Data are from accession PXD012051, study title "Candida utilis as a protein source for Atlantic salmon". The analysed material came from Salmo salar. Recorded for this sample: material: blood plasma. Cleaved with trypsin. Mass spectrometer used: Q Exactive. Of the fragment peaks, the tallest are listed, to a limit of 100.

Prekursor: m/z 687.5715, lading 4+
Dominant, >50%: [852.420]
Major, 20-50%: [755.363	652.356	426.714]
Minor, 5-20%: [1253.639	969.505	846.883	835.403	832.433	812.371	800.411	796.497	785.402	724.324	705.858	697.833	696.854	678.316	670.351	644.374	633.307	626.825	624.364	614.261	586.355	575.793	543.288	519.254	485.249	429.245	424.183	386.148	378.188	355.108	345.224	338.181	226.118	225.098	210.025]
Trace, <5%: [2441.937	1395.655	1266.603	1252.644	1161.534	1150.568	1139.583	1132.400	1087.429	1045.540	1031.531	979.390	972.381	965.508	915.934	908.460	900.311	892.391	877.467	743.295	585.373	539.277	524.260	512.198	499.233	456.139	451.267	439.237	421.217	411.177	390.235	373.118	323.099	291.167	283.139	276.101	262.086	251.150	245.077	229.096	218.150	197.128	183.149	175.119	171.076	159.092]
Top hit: KWSHIPQC(cam)IDENNC(cam)IPPDNPNAK (99%)
PTMs: carbamidomethylation on C8 and carbamidomethylation on C14; Chemical formula: C117H179N35O38S2; Calculated mass: 2746.2592 Da; Precursor mass error: -0.8 ppm; Backbone bonds with an ion: 13 of 22; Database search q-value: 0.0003; Source protein: Complement factor H-like (LOC106598656, A0ABM3EHC4); Precursor neutral mass: 2746.257 Da
Fragment ions:
218.150: y2
429.245: y4
543.288: y5
755.363: y7
378.188: y7²⁺
852.420: y8
426.714: y8²⁺
965.508: y9
539.277: b4
652.356: b5
877.467: b7
439.237: b7²⁺
519.254: b8²⁺
575.793: b9²⁺
633.307: b10²⁺
697.833: b11²⁺
846.883: y15-H2O²⁺
624.364: a5
225.098: int. SH
226.118: int. PQ
245.077: int. DE
251.150: int. HI
283.139: int. PNA
338.181: int. SHI
386.148: int. PQC(cam)
411.177: int. WSH
424.183: int. PPDN
499.233: int. IPQC(cam)
524.260: int. WSHI
614.261: int. PQC(cam)ID
159.092: Imm-W